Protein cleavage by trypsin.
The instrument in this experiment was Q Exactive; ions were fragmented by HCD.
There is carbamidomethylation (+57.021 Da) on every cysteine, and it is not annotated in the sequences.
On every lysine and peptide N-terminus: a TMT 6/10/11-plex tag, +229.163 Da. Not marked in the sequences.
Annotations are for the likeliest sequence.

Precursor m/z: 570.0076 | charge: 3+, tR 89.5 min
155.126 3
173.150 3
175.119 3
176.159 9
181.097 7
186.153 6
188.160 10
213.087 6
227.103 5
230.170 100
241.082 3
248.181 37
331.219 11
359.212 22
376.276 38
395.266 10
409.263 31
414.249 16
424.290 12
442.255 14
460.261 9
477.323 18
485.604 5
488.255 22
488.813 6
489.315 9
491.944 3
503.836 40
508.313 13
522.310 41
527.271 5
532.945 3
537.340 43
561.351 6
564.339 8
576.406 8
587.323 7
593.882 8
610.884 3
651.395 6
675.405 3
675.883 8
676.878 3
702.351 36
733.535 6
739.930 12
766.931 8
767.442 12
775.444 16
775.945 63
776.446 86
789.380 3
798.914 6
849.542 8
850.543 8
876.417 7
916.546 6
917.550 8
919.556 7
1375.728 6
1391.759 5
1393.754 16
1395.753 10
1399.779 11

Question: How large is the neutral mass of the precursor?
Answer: Using (m/z − 1.00728) × 3, the mass is 1707.001 Da.

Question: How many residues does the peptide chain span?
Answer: The peptide is 9 residues long.

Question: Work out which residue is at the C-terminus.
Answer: Lysine [K].

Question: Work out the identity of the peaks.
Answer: 230.17 [cleaved tag], 503.84 [y5++], 376.28 [y1+], 702.35 [b4+], 488.26 [b2+], 359.21 [b1+], 331.22 [a1+], 460.26 [a2+], 876.42 [b6+], 587.32 [b3+], 733.54 [y2+], 561.35 [y6++], 789.38 [b5+], 675.41 [y8++], 610.88 [y7++]

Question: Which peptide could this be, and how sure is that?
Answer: EEVDSSVKK - 99%

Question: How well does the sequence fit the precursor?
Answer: The computed m/z is 570.0080; the error is therefore -0.8 ppm.

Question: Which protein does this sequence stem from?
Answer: SPATS2-like protein (SPATS2L, Q9NUQ6), residues 244 to 252.

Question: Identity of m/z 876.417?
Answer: The peak at m/z 876.417 comes from b6+, that is, the first 6 residues (EEVDSS), charge 1+.